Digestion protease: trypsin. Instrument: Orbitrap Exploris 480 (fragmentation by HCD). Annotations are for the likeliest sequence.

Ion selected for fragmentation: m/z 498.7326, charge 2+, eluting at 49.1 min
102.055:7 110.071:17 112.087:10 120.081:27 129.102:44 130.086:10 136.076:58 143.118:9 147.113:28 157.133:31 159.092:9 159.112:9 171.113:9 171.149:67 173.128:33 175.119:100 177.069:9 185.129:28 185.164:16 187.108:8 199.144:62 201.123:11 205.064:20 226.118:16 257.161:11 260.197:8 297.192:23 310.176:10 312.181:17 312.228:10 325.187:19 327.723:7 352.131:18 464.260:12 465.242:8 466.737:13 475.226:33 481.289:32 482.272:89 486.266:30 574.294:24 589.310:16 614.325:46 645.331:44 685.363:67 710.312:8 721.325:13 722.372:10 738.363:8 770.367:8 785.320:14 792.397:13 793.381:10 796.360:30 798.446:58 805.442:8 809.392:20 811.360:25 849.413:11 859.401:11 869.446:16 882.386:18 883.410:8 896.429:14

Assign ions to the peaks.
102.055 [imm(E)], 112.087 [imm(R-NH3)], 120.081 [imm(F)], 175.119 [y1], 177.069 [a2], 205.064 [b2], 352.131 [b3], 475.226 [y4], 574.294 [y5], 645.331 [y6], 792.397 [y7], 849.413 [y8]

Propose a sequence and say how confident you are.
1) M[+15.9949]GFAVGNER (99%)